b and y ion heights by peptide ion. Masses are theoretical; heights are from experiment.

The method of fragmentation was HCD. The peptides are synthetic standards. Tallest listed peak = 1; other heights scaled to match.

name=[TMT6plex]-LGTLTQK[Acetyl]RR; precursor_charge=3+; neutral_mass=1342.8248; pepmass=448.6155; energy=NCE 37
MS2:
  501.323,1.000 b3
  175.119,0.560 y1
  400.276,0.280 b2
  614.407,0.280 b4
  585.364,0.170 b8²⁺
  343.254,0.120 b1
  715.455,0.050 b5
  629.384,0.040 y4
  251.166,0.030 y3²⁺
  315.196,0.030 y4²⁺
  365.720,0.030 y5²⁺
  422.262,0.030 y6²⁺
  730.432,0.030 y5
  843.514,0.030 y6
  472.785,0.020 y7²⁺
  1001.585,0.020 y8

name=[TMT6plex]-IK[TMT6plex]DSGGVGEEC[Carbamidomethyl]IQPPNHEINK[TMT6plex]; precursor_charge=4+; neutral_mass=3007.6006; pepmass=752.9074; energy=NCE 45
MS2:
  651.377,1.000 b9²⁺
  408.273,0.720 b3²⁺
  715.898,0.720 b10²⁺
  586.856,0.580 b8²⁺
  603.403,0.530 y3
  508.811,0.520 b6²⁺
  490.319,0.500 y2
  558.345,0.450 b7²⁺
  376.276,0.440 y1
  732.445,0.400 y4
  795.914,0.310 b11²⁺
  589.330,0.170 y8²⁺
  815.539,0.170 b3
  869.504,0.150 y5
  1080.600,0.150 y7
  343.254,0.130 b1
  480.300,0.120 b5²⁺
  1016.614,0.120 b6
  1177.653,0.110 y8
  435.256,0.090 y5²⁺
  451.789,0.090 b4²⁺
  959.593,0.080 b5
  983.547,0.080 y6
  1115.682,0.070 b7
  1172.704,0.070 b8
  1430.789,0.070 b10
  540.804,0.060 y7²⁺
  852.456,0.060 b12²⁺
  1301.747,0.060 b9
  700.512,0.050 b2
  350.760,0.040 b2²⁺
  902.571,0.030 b4
  916.485,0.030 b13²⁺
  492.277,0.020 y6²⁺
  947.470,0.020 y14²⁺

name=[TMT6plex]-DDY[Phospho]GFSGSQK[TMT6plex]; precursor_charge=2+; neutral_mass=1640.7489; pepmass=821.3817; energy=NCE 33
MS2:
  460.224,1.000 b2
  345.197,0.710 b1
  376.276,0.690 y1
  735.420,0.320 y5
  648.388,0.310 y4
  1182.539,0.230 y8
  504.334,0.210 y2
  591.366,0.180 y3
  703.254,0.170 b3
  907.344,0.170 b5
  1297.566,0.160 y9
  939.510,0.150 y7
  760.275,0.110 b4
  882.488,0.090 y6
  1266.488,0.090 b9
  994.376,0.050 b6
  1051.397,0.050 b7

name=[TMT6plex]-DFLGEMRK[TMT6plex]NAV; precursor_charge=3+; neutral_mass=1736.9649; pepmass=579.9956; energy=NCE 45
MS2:
  345.197,1.000 b1
  492.266,0.780 b2
  791.414,0.690 b5
  662.371,0.440 b4
  474.287,0.430 y6²⁺
  605.350,0.340 b3
  697.395,0.210 y10²⁺
  660.424,0.140 y4
  539.781,0.070 b7²⁺
  922.454,0.070 b6
  118.086,0.050 y1
  189.123,0.050 y2
  567.319,0.050 y8²⁺
  623.861,0.050 y9²⁺
  718.410,0.040 b8²⁺
  1078.555,0.040 b7
  1133.630,0.040 y8
  408.766,0.030 y5²⁺
  775.432,0.020 b9²⁺
  1246.714,0.010 y9

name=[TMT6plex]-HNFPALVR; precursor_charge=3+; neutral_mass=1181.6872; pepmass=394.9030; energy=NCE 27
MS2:
  241.140,1.000 b2²⁺
  278.184,0.680 y5²⁺
  555.361,0.580 y5
  481.272,0.330 b2
  367.229,0.250 b1
  458.309,0.230 y4
  314.674,0.210 b3²⁺
  387.271,0.130 y3
  175.119,0.110 y1
  628.340,0.090 b3
  184.118,0.060 b1²⁺
  274.187,0.050 y2
  351.719,0.020 y6²⁺
  363.200,0.010 b4²⁺
  398.719,0.010 b5²⁺
  702.430,0.010 y6